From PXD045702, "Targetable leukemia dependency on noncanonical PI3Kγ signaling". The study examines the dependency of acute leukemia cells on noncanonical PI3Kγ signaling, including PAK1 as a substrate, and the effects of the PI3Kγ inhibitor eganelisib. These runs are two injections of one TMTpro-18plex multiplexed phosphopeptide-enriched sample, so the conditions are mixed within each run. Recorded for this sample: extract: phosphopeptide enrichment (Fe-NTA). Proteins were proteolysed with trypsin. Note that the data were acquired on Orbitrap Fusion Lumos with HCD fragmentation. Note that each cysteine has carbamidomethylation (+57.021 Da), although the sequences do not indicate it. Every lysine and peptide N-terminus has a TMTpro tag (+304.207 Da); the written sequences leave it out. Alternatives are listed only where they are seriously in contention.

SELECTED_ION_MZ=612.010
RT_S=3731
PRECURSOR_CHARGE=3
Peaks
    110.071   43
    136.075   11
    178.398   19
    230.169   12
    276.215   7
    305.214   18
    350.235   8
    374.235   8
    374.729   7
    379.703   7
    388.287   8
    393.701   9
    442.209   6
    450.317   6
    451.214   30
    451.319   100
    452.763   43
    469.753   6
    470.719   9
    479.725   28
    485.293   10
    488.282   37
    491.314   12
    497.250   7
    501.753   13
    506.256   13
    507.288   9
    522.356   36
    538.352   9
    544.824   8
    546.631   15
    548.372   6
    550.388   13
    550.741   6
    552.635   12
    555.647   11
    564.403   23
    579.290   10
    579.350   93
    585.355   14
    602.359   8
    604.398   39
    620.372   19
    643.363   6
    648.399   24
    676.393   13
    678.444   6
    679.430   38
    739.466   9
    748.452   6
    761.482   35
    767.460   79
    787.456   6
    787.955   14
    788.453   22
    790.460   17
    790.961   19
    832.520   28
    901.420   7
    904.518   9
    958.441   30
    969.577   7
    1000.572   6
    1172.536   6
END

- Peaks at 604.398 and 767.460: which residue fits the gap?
  Subtraction gives 163.062, which matches the residue mass of tyrosine (Y) (163.063).

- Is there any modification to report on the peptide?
  Yep: phosphorylation on S8.

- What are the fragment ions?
  y1 (451.319) | b2 (491.314) | b3 (604.398) | b4 (767.460) | b5 (904.518) | b5²⁺ (452.763) | b6²⁺ (488.282) | b7²⁺ (544.824) | y3-H3PO4 (648.399) | y4-H3PO4 (761.482) | y5-H3PO4 (832.520) | y6-H3PO4 (969.577) | y6-H3PO4²⁺ (485.293) | b9-H3PO4²⁺ (643.363) | a4 (739.466) | prec-H3PO4³⁺ (579.350) | imm(H) (110.071) | imm(Y) (136.075) | tag ion (305.214)

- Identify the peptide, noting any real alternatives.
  {"SVIYHALS[+79.9663]QK": 0.99}

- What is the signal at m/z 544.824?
  You are looking at b7²⁺ at m/z 544.824, which corresponds to the first 7 residues (SVIYHAL), charge 2+.

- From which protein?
  Ribonuclease P protein subunit p29 (POP4, O95707), residues 3 to 12.